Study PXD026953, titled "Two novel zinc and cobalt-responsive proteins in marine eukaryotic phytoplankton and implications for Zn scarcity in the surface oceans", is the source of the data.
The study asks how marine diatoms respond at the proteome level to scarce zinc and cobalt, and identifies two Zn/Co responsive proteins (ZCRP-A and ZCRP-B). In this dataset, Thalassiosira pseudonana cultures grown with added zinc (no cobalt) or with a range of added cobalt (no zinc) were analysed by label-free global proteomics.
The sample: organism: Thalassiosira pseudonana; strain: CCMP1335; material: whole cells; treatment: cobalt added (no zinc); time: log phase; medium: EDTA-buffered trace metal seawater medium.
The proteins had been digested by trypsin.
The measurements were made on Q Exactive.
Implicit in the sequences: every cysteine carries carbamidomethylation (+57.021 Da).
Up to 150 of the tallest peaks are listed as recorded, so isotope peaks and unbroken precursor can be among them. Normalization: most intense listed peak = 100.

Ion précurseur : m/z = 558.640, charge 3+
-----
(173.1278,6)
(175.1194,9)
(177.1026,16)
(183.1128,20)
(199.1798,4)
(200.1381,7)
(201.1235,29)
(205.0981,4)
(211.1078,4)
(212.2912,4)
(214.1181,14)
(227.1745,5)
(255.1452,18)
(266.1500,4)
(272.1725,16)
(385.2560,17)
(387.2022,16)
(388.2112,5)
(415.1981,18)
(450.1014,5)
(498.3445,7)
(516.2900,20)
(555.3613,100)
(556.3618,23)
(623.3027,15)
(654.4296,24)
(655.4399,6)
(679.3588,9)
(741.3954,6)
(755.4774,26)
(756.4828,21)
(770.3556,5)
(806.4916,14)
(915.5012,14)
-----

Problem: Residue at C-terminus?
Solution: Residue: arginine (R).

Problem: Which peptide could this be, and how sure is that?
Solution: {"EVGFVNLCTVGLLPR": "90%", "EVGFVNLCTVGLIPR": "5%"}
I/L variants: identical fragment masses.

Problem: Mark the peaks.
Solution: 175.1194 y1, 177.1026 int. GF-CO, 199.1798 int. LL-CO, 201.1235 a2, 205.0981 int. GF, 211.1078 b2-H2O, 214.1181 int. VN, 227.1745 int. LL, 255.1452 y2-NH3, 272.1725 y2, 385.2560 y3, 415.1981 b4-H2O, 498.3445 y4, 555.3613 y5, 556.3618 y5 iso1, 654.4296 y6, 741.3954 b7-H2O, 755.4774 y7, 756.4828 y7 iso1, 915.5012 y8

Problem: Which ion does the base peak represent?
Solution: What appears at m/z 555.3613 is y5, namely the last 5 residues (GLLPR), charge 1+.

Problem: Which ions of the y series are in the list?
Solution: y1, y2, y3, y4, y5, y6, y7 and y8.

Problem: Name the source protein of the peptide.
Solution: Phosphate transport protein (PTP1, B8BVT0, Thalassiosira pseudonana), residues 251 to 265; the same sequence is also encoded elsewhere (other genes: 1).

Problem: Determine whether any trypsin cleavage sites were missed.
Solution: No missed cleavages.